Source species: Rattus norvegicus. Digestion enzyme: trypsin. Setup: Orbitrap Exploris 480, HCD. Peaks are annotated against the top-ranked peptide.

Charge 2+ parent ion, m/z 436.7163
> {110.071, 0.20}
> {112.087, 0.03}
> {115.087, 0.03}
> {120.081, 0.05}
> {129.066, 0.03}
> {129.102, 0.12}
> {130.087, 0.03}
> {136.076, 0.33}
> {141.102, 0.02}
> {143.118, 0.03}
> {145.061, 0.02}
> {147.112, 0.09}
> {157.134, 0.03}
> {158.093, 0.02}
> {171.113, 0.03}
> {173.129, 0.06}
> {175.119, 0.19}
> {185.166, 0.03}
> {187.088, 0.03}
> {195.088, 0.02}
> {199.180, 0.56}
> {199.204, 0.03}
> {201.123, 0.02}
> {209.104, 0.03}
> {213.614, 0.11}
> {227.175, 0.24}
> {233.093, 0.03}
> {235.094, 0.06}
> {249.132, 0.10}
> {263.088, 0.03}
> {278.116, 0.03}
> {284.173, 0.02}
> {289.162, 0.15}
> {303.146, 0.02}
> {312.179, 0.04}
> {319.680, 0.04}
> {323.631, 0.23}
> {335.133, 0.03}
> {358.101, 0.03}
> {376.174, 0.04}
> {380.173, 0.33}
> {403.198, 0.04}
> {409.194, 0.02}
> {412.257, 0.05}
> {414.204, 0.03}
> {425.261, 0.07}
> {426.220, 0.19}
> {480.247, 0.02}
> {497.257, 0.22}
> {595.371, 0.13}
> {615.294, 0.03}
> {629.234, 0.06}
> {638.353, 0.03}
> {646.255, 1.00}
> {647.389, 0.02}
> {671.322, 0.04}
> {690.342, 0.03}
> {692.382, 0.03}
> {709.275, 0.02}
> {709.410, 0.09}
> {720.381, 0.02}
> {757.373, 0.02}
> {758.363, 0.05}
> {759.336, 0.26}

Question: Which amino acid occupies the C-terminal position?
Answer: It is arginine (R).

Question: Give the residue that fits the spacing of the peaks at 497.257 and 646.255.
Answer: The step is 148.998; cysteine (C) with methylthio (MMTS) blocking has residue mass 148.997 and matches it.

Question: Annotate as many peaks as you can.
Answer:
ion	m/z
y1	175.12
y3	289.16
y4	426.22
y4++	213.61
y5	497.26
y5++	249.13
y6	646.26
y6++	323.63
y7	759.34
y7++	380.17
b2	227.18
b3	376.17
y1-NH3	158.09
y4-NH3	409.19
y6-NH3	629.23
a2	199.18
HG internal	195.09
AH internal	209.10
LC[+45.9877]-CO internal	235.09
LC[+45.9877] internal	263.09
C[+45.9877]AH internal	358.10
immonium H	110.07
immonium R-NH3	112.09

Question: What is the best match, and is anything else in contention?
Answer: ILC[+45.9877]AHGGR
ID confidence: high, 99%
Likely co-fragmented peptide: YNGLIHR, charge 2, m/z 436.74; its peaks: b2 278.12, y2 312.18, b3 335.13, y3 425.26, y5 595.37, y6 709.41